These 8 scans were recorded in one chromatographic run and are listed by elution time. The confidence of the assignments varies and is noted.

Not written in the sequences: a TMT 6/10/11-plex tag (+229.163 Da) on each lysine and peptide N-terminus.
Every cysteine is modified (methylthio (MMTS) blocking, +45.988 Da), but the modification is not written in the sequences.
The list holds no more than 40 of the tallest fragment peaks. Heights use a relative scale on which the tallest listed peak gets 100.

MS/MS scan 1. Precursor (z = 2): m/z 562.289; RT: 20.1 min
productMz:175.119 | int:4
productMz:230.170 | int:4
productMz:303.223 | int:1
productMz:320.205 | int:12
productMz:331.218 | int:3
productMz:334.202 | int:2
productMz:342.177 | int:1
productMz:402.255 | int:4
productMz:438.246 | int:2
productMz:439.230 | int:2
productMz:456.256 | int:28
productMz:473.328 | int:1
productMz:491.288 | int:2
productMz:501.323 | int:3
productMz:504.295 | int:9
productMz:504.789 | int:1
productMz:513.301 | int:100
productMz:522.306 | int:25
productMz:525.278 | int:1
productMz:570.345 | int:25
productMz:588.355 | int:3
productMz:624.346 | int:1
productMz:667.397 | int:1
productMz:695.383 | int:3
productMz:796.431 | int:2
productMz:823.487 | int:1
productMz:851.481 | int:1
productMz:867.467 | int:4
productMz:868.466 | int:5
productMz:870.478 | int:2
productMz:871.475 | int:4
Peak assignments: 175.119 y(1) | 230.170 tag ion | 303.223 a(1) | 331.218 b(1) | 342.177 y(3)-NH3 | 402.255 b(2) | 438.246 y(4)-H2O | 439.230 y(4)-NH3 | 456.256 y(4) | 473.328 a(3) | 501.323 b(3) | 513.301 precursor-H3PO4++ | 525.278 y(5)-H3PO4 | 570.345 b(4)-H3PO4 | 624.346 y(6)-H3PO4 | 667.397 b(5)-H3PO4 | 695.383 y(7)-H3PO4 | 851.481 b(7)-H3PO4
Match: TAVS(+79.97)PPSR
Match confidence: very high, 99%
Share of listed intensity explained: 72%
Protein: Myosin XVIIIb (Myo18b, E9PV66)

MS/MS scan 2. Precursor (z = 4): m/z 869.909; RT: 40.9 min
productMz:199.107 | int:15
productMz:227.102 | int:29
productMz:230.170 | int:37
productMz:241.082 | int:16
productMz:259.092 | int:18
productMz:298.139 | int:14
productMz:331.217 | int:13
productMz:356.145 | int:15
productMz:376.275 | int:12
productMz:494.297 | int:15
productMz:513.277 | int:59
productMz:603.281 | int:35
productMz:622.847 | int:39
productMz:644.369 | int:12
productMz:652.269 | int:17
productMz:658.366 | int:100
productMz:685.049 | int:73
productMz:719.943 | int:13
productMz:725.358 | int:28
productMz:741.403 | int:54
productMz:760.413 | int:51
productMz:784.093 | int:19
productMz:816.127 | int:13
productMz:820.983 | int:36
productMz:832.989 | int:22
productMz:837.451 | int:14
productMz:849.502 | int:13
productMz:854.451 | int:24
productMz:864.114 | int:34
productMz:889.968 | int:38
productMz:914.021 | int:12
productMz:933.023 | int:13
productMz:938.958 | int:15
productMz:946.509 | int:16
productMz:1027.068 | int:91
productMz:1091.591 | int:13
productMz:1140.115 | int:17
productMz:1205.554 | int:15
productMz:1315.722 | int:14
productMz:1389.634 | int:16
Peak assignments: 199.107 internal-PE-CO | 227.102 internal-PE | 230.170 tag ion | 298.139 internal-EAP | 331.217 b(1) | 494.297 b(5)++ | 513.277 y(5) | 603.281 y(12)-H3PO4++ | 622.847 b(7)++ | 652.269 y(12)++ | 658.366 b(8)++ | 725.358 y(7) | 741.403 b(10)-H3PO4++ | 854.451 b(12)-H3PO4++ | 889.968 b(13)-H3PO4++ | 938.958 b(13)++ | 946.509 b(14)-H3PO4++ | 1205.554 y(12)-H3PO4 | 1315.722 b(8) | 1389.634 y(14)-H3PO4
Match: TPSKDQEAPS(+79.97)PEALPSPGQES(+79.97)PDGPSPR
Match confidence: high, 90%
Share of listed intensity explained: 54%
Protein: Striated muscle-specific serine/threonine-protein kinase (Speg, Q62407)

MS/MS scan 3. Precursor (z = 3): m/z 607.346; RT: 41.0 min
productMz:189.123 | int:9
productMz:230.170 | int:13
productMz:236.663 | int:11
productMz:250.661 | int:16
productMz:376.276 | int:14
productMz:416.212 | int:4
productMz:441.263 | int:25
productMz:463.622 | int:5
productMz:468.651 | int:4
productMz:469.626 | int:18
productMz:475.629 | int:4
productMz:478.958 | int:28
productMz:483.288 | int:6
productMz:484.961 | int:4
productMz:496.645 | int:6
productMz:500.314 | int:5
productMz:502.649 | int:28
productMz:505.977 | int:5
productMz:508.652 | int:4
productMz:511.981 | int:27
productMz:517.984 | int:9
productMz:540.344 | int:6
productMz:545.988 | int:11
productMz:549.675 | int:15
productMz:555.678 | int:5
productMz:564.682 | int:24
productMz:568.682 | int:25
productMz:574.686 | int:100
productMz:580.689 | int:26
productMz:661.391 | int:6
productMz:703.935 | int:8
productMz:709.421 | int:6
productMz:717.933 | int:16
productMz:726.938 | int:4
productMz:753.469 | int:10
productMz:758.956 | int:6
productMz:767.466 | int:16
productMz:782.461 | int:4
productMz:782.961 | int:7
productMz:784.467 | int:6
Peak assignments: 189.123 y(2) | 230.170 tag ion | 250.661 b(2)++ | 483.288 b(2)-NH3 | 500.314 b(2) | 574.686 precursor-H3PO4+++ | 661.391 b(9)-H3PO4++ | 717.933 b(10)-H3PO4++ | 767.466 b(11)-H3PO4++
Match: RNPPGGKSS(+79.97)LVLG
Match confidence: low, 50%
Close rivals: RNPPGGKS(+79.97)SLVLG (low, 40%)
Protein: Jupiter microtubule associated homolog 1 (Jpt1, P97825)

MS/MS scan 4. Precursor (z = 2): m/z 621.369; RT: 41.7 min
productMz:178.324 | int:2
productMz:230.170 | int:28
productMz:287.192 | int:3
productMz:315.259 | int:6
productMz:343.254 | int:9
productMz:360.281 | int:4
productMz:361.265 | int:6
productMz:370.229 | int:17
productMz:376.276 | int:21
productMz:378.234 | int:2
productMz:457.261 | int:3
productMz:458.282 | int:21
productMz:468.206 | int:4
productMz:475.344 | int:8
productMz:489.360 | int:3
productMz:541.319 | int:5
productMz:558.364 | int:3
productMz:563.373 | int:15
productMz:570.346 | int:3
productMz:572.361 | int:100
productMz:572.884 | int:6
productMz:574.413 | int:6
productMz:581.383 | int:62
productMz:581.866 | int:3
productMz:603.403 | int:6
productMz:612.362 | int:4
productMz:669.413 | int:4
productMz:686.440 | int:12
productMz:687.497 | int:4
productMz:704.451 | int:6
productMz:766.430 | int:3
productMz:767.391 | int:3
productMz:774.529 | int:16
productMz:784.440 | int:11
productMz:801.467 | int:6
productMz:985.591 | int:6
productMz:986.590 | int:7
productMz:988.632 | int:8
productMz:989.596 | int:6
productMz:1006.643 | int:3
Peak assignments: 230.170 tag ion | 287.192 b(1) | 370.229 b(2)-H3PO4 | 376.276 y(1) | 457.261 b(3)-H3PO4 | 468.206 b(2) | 475.344 y(2) | 570.346 b(4)-H3PO4 | 574.413 y(3) | 612.362 precursor-H2O++ | 669.413 b(5)-H3PO4 | 687.497 y(4) | 767.391 b(5) | 774.529 y(5)
Match: GT(+79.97)SLVVK
Match confidence: very high, 99%
Share of listed intensity explained: 28%
Protein: Titin (Ttn, A2ASS6)

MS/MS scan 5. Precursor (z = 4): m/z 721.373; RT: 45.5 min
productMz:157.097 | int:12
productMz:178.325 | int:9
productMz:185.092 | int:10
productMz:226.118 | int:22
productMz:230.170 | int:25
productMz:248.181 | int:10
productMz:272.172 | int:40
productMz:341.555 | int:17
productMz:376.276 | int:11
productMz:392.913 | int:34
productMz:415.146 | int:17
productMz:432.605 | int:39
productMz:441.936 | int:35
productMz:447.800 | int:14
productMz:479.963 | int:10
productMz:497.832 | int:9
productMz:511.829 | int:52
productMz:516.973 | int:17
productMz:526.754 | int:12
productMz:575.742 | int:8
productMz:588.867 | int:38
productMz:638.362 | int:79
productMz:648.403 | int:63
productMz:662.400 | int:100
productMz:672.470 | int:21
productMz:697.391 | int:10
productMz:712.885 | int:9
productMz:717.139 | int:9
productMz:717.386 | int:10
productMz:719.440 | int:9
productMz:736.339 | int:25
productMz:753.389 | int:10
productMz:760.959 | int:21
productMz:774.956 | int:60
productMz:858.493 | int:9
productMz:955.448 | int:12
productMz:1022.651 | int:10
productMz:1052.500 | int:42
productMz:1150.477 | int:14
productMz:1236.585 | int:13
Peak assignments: 157.097 internal-PS-CO | 185.092 internal-PS | 226.118 internal-QP | 230.170 tag ion | 272.172 y(2) | 341.555 b(5)+++ | 392.913 b(7)+++ | 415.146 internal-PSDD | 441.936 b(8)+++ | 447.800 b(4)++ | 511.829 b(5)++ | 516.973 b(10)+++ | 526.754 y(10)-H3PO4++ | 575.742 y(10)++ | 588.867 b(7)++ | 638.362 y(6)-H3PO4 | 662.400 b(8)++ | 736.339 y(6) | 753.389 y(7)-H3PO4 | 774.956 b(10)++ | 858.493 b(12)-NH3++ | 955.448 y(9)-H3PO4 | 1022.651 b(5) | 1052.500 y(10)-H3PO4 | 1150.477 y(10) | 1236.585 y(12)-H3PO4
Match: GLHKQPGFPQPSPSDDPSLS(+79.97)PR
Match confidence: moderate, 80%
Close rivals: GLHKQPGFPQPSPSDDPS(+79.97)LSPR (very low, 5%)
Protein: Protein phosphatase 1 regulatory subunit 14A (Ppp1r14a, Q91VC7)

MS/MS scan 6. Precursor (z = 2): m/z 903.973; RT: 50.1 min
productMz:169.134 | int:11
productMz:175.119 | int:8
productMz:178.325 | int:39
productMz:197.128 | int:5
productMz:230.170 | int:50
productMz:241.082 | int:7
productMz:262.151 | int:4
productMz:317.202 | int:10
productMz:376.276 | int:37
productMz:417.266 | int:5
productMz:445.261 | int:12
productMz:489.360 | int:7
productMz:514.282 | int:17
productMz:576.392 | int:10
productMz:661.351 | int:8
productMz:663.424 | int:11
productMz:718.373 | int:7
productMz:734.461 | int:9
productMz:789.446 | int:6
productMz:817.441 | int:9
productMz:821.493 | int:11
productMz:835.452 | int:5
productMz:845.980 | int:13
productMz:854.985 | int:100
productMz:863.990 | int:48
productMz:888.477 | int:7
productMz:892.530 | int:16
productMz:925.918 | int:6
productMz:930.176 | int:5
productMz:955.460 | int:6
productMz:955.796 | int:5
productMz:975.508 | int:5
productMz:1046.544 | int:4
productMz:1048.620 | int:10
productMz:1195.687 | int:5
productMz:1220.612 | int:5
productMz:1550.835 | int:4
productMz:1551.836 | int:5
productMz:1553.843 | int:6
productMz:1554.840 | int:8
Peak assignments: 230.170 tag ion | 317.202 b(1) | 376.276 y(1) | 417.266 a(2) | 445.261 b(2) | 489.360 y(2) | 514.282 b(3)-H3PO4 | 576.392 y(3) | 661.351 b(4)-H3PO4 | 663.424 y(4) | 718.373 b(5)-H3PO4 | 734.461 y(5) | 817.441 b(6)-H3PO4 | 821.493 y(6) | 854.985 precursor-H3PO4++ | 888.477 b(7)-H3PO4 | 892.530 y(7) | 975.508 b(8)-H3PO4 | 1046.544 b(9)-H3PO4 | 1048.620 y(9) | 1195.687 y(10) | 1220.612 b(11)-H3PO4
Match: SQS(+79.97)FGVASASSIK
Match confidence: very high, 99%
Share of listed intensity explained: 65%
Protein: Smoothelin-like protein 2 (Smtnl2, Q8CI12)

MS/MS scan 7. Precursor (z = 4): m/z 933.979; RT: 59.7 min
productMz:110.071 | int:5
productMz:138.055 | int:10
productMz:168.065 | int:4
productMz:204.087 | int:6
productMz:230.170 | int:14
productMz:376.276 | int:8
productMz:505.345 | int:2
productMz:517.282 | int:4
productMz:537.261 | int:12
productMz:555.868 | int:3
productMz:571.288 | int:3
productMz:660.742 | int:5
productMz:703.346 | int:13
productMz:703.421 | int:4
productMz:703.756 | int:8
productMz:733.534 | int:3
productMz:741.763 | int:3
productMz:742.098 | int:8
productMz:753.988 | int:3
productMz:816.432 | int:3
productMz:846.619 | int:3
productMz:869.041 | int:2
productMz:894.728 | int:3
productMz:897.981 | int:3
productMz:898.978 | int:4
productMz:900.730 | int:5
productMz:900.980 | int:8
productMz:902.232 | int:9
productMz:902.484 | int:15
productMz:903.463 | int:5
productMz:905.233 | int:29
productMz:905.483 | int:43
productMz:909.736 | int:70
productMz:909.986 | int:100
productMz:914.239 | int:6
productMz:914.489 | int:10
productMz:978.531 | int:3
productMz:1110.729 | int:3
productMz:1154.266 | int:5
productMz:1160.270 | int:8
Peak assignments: 110.071 imm H | 230.170 tag ion | 376.276 y(1) | 505.345 y(4)++ | 517.282 b(3) | 555.868 y(5)++ | 571.288 b(9)++ | 703.346 b(5) | 733.534 y(2) | 753.988 y(9)++ | 816.432 b(6) | 846.619 y(3) | 903.463 b(7) | 1110.729 y(5)
Match: TGEADLSHTSSDDESRAGT(+79.97)PSLVTYLKK
Match confidence: very low, 35%
Close rivals: TGEADLSHTSSDDES(+79.97)RAGTPSLVTYLKK (very low, 15%); TGEADLSHTSS(+79.97)DDESRAGTPSLVTYLKK (very low, 15%); TGEADLSHTS(+79.97)SDDESRAGTPSLVTYLKK (very low, 15%)
Protein: Obscurin (Obscn, A2AAJ9)

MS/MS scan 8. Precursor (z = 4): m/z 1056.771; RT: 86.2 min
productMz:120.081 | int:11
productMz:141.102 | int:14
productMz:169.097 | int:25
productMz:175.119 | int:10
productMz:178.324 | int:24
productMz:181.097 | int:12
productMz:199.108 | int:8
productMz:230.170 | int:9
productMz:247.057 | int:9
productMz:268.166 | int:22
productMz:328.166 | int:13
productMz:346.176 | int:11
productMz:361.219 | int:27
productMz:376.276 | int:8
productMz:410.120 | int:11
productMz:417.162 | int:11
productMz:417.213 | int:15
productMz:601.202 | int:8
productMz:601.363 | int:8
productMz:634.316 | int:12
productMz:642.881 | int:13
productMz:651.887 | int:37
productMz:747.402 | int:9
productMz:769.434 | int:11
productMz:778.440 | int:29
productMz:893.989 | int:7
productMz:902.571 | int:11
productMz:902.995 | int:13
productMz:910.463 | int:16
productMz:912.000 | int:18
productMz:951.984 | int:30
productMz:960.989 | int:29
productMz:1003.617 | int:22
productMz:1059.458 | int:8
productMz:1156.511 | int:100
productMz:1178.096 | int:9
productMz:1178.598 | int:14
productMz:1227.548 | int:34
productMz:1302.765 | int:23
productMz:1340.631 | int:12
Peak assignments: 120.081 imm F | 141.102 internal-AP-CO | 169.097 internal-AP | 175.119 y(1) | 181.097 internal-TP-H2O | 199.108 internal-TP | 230.170 tag ion | 247.057 internal-PC | 268.166 internal-PAV | 328.166 internal-PTF-H2O | 346.176 internal-PTF | 361.219 y(3) | 410.120 internal-PCY | 417.162 internal-PAVC | 417.213 internal-PTFA | 601.363 b(7)++ | 634.316 y(6) | 642.881 b(8)-H2O++ | 651.887 b(8)++ | 747.402 y(7) | 778.440 b(11)-H3PO4++ | 902.571 b(4) | 910.463 y(8) | 960.989 b(14)-H2O++ | 1003.617 b(5) | 1059.458 y(9) | 1156.511 y(10) | 1178.096 b(18)++ | 1178.598 b(18)++ M+1 | 1227.548 y(11) | 1302.765 b(8) | 1340.631 y(12)
Match: SKVETPTTPSS(+79.97)PSTPTFAPAVCLLAPCYLTGDSVR
Match confidence: low, 60%
Close rivals: SKVETPTTPS(+79.97)SPSTPTFAPAVCLLAPCYLTGDSVR (very low, 15%); SKVETPTTPSSPST(+79.97)PTFAPAVCLLAPCYLTGDSVR (very low, 5%)
Protein: Transcription elongation factor A protein 3 (Tcea3, P23881)

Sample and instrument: The sample was taken from Mus musculus. Experimental condition: strain: C57BL/6J; material: quadriceps muscle; extract: TiO2 phosphopeptide enrichment (acetyl-lysine flow-through); sex: male; mixed groups: young, aged, aged + Corylin, pooled reference. The protein sample was treated with trypsin for digestion. The spectra were recorded on Orbitrap Fusion Lumos.